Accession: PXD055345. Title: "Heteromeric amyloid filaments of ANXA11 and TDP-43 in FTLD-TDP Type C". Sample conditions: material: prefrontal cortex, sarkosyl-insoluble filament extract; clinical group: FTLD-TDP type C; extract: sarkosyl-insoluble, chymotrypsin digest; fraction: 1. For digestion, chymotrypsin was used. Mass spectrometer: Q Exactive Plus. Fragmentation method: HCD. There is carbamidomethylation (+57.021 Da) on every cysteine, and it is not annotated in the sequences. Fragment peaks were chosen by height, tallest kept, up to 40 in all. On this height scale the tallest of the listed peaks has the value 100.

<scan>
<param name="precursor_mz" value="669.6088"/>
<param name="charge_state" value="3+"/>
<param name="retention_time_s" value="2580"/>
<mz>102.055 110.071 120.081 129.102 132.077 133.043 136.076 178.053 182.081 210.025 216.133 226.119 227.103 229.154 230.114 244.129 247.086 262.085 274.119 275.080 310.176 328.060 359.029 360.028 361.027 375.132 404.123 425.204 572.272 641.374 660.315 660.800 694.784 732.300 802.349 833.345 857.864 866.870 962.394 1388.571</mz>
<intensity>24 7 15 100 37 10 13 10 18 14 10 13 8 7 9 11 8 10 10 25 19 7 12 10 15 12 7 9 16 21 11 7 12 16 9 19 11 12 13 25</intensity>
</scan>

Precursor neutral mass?
Take the m/z, subtract 1.00728, multiply what remains by 3, and you get 2005.805 Da.

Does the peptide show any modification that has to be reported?
None.

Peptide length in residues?
The peptide is 16 residues long.

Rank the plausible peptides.
1. NCESKPEAEETCFDKY, probability 99%

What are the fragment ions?
182.08 [y(1)], 310.18 [y(2)], 425.20 [y(3)], 572.27 [y(4)], 732.30 [y(5)], 833.35 [y(6)], 962.39 [y(7)], 1388.57 [y(11)], 694.78 [y(11)^2], 802.35 [y(13)^2], 866.87 [y(14)^2], 275.08 [b(2)], 404.12 [b(3)], 857.86 [y(14)-18^2], 247.09 [a(2)], 216.13 [internal SK], 227.10 [internal PE], 244.13 [internal DK], 262.09 [internal TC], 102.06 [imm. E], 120.08 [imm. F], 133.04 [imm. C(cam)], 136.08 [imm. Y]

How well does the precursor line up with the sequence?
The calculated value is m/z 669.6084, and the resulting error is +0.6 ppm.